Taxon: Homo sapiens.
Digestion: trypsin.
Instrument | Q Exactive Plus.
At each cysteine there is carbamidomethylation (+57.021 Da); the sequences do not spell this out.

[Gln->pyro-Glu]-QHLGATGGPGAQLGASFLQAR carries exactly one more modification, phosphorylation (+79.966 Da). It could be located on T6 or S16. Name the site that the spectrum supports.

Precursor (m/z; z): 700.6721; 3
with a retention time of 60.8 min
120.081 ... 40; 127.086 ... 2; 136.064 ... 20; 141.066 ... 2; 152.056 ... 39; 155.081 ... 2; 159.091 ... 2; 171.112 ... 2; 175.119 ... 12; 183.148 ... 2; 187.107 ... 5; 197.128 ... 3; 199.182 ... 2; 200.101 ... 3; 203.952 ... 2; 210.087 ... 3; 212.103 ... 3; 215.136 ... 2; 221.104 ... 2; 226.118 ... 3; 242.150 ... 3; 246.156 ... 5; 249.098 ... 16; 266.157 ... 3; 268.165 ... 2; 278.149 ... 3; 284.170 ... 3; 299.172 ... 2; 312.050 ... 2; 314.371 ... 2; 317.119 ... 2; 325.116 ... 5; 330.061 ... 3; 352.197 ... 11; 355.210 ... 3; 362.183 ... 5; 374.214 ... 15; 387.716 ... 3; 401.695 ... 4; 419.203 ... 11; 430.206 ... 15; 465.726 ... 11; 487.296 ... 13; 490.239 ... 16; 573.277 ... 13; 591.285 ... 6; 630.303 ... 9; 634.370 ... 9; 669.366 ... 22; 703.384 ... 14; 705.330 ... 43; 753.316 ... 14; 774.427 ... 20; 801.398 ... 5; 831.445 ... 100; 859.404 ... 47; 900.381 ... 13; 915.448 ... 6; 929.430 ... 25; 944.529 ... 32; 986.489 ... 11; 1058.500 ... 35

The site is S16: [Gln->pyro-Glu]-QHLGATGGPGAQLGAS[Phospho]FLQAR. S16 accounts for b8 at 705.330, b10 at 859.404 and b12 at 1058.500, which T6 cannot do.

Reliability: 99%
Ions assigned: 120.081 immonium F; 127.086 internal-GP-CO; 155.081 internal-GP; 171.112 internal-LG; 175.119 y1; 200.101 internal-AQ; 212.103 internal-GGP; 221.104 a2; 226.118 internal-PGA; 242.150 internal-QL; 246.156 y2; 249.098 b2; 299.172 internal-QLG; 352.197 y6-H3PO4++; 362.183 b3; 374.214 y3; 387.716 y7-H3PO4++; 401.695 b9++; 419.203 b4; 430.206 b10++; 465.726 b11++; 487.296 y4; 490.239 b5; 573.277 b6-H2O; 591.285 b6; 630.303 b7-H2O; 634.370 y5; 703.384 y6-H3PO4; 705.330 b8; 774.427 y7-H3PO4; 831.445 y8-H3PO4; 859.404 b10; 929.430 y8; 944.529 y9-H3PO4; 1058.500 b12